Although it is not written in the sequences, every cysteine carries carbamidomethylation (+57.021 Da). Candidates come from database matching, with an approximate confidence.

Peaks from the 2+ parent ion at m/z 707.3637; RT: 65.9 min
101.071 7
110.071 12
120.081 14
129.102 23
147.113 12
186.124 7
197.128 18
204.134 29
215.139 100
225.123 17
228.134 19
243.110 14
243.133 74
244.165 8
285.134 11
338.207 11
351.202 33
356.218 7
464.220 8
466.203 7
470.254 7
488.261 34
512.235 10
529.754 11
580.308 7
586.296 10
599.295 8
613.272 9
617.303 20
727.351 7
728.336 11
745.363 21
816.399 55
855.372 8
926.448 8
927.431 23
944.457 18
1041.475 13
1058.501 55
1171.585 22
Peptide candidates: {"ELLNQAQEHFGK": "99%"}
Mods: none | Calculated monoisotopic mass: 1412.7048 Da | Share of listed intensity explained: 93% | Backbone bonds with an ion: 10 of 11 | Source protein: Serotransferrin (TF, P02787) | Protein's organism: Homo sapiens | Neutral mass: 1412.713 Da | Peptide ends: one end was not made by the enzyme | Residues the ladder does not order: E1-L2
Peak assignments: Q immonium (101.071), H immonium (110.071), F immonium (120.081), y1-18 (129.102), y1 (147.113), y2-18 (186.124), y2 (204.134), a2 (215.139), b2-18 (225.123), internal LN (228.134), internal NQ (243.110), b2 (243.133), internal HF (285.134), b3-18 (338.207), y3 (351.202), b3 (356.218), y8-17^2 (464.220), internal AQEH (466.203), y4-18 (470.254), y4 (488.261), y9^2 (529.754), b5-18 (580.308), y10^2 (586.296), y5-18 (599.295), y5 (617.303), y6-18 (727.351), y6-17 (728.336), y6 (745.363), y7 (816.399), b8 (926.448), y8-17 (927.431), y8 (944.457), y9-17 (1041.475), y9 (1058.501), y10 (1171.585)

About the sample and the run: The study covers Homo sapiens and Mycobacterium tuberculosis H37Rv. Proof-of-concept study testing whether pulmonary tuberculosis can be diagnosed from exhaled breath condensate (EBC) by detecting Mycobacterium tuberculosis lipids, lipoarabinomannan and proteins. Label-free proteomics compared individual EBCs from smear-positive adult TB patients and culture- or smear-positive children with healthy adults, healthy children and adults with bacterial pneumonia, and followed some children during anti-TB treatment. EBC lyophilised; 35 µg protein in 5% SDS, TCEP/chloroacetamide, S-Trap trypsin digestion; nanoLC C18 50 cm, 60 min gradient, Q Exactive HF-X DDA top12 HCD; Mascot search against human and M. tuberculosis H37Rv. Sample details: material: exhaled breath condensate; extract: total protein, trypsin digest. Digestion: trypsin. The data come from Q Exactive HF-X.